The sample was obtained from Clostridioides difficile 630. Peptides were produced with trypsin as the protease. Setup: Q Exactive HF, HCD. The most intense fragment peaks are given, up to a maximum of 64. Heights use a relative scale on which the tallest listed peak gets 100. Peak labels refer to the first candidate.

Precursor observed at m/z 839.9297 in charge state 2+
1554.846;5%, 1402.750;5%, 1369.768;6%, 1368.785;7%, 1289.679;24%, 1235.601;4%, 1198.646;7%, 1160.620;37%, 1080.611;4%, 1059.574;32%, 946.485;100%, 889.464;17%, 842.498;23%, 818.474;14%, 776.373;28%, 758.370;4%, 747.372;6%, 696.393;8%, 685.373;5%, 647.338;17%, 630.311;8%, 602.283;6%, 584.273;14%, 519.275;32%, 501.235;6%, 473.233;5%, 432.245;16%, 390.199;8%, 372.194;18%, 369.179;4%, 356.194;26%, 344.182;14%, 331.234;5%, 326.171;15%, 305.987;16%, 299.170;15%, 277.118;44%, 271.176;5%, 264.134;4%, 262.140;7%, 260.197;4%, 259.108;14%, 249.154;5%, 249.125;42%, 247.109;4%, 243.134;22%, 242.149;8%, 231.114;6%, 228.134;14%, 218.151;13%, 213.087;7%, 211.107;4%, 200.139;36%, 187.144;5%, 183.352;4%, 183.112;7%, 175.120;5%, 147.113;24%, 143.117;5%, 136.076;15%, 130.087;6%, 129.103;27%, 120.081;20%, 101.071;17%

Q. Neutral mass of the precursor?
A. Multiplying (m/z − 1.00728) by 2 gives a neutral mass of 1677.845 Da.

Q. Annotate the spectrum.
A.
y1	147.113
y2	262.140
y4	432.245
y5	519.275
y6	647.338
y7	776.373
y8	889.464
y9	946.485
y10	1059.574
y11	1160.620
y12	1289.679
y13	1402.750
b2	277.118
b3	390.199
y1-H2O	129.103
y1-NH3	130.087
y6-NH3	630.311
y7-H2O	758.370
b2-H2O	259.108
b3-H2O	372.194
b4-H2O	501.235
b5-H2O	602.283
a2	249.125
LE internal	243.134
LET-H2O internal	326.171
LET internal	344.182
Imm-Q	101.071
Imm-F	120.081

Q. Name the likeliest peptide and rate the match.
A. EFLETLGLEQSGLDK
Estimated confidence: almost certain, 99%

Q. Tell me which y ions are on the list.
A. y1, y2, y4, y5, y6, y7, y8, y9, y10, y11, y12 and y13.